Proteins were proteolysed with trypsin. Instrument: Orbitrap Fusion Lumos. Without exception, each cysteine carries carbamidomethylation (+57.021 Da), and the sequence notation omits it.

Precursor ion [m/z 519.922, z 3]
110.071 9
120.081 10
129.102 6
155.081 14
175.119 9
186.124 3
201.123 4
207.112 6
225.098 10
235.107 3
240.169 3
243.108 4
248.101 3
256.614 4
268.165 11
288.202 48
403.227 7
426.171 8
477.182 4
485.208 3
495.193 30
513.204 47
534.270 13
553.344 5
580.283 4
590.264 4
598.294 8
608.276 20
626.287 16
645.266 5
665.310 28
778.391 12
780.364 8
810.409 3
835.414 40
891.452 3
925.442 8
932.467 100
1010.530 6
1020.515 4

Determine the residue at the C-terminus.
Arginine, written R.

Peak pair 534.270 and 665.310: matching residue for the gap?
Taking the difference yields 131.040, in agreement with methionine (M), residue mass 131.040.

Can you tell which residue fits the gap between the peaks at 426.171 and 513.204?
The residue matching the gap of 87.033 is serine (S), residue mass 87.032.

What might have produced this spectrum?
1) HSSNSLPGLMMDLR (99%)

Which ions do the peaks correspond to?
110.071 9 Imm-H
120.081 10 ?
129.102 6 ?
155.081 14 int. PG
175.119 9 y1
186.124 3 ?
201.123 4 int. SL
207.112 6 ?
225.098 10 b2
235.107 3 ?
240.169 3 ?
243.108 4 ?
248.101 3 b5-H2O²⁺
256.614 4 ?
268.165 11 int. LPG
288.202 48 y2
403.227 7 y3
426.171 8 b4
477.182 4 ?
485.208 3 a5
495.193 30 b5-H2O
513.204 47 b5
534.270 13 y4
553.344 5 ?
580.283 4 ?
590.264 4 ?
598.294 8 a6
608.276 20 b6-H2O
626.287 16 b6
645.266 5 ?
665.310 28 y5
778.391 12 y6
780.364 8 b8
810.409 3 ?
835.414 40 y7
891.452 3 ?
925.442 8 ?
932.467 100 y8
1010.530 6 ?
1020.515 4 ?

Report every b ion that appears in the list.
b2, b4, b5, b6 and b8.

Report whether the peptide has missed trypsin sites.
Zero.